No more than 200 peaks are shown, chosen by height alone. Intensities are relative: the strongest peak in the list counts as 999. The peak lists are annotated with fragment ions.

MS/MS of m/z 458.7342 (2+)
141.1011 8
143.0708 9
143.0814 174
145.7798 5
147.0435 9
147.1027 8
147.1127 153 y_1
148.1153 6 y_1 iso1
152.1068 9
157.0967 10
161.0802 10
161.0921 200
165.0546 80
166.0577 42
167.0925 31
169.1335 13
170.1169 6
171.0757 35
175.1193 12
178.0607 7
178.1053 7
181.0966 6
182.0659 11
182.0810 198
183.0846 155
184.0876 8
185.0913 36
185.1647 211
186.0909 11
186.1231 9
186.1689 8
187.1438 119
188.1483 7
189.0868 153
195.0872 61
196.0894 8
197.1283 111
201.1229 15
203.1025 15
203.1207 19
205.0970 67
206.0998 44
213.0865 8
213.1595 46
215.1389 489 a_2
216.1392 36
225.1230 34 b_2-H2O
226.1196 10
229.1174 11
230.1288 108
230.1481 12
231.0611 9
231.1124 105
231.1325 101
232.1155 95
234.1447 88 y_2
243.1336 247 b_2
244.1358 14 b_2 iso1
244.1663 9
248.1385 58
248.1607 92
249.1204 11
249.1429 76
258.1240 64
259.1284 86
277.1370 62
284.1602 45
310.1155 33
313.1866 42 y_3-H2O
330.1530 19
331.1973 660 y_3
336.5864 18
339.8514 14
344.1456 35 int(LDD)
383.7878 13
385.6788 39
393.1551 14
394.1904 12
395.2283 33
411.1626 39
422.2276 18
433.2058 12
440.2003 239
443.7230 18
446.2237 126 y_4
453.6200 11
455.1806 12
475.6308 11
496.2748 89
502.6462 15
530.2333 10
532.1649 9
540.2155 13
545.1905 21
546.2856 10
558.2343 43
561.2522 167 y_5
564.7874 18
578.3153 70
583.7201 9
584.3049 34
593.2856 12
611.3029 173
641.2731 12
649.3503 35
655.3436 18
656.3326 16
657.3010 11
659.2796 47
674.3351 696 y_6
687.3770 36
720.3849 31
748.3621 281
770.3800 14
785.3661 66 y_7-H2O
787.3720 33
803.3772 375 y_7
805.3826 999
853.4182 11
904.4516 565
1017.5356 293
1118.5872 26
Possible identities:
1. LELDDPSK (prob. 99%)
Mass error: -1.2 ppm
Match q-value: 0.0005
From protein: Acetyl-CoA carboxylase 2 (ACACB, O00763)
Protein positions: 961-968

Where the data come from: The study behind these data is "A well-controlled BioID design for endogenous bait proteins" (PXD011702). Derived from Homo sapiens. HCT116 cells, doxorubicin 1 µM and biotin 50 µM for 24 h, RIPA lysis, streptavidin bead enrichment of biotinylated proteins, on-bead trypsin digestion, label-free LC-MS/MS on Q Exactive (HCD). Protease: trypsin. Acquisition was done on Q Exactive. Peaks come from MaxQuant's processed lists, in which most multiply charged fragments are given as 1+.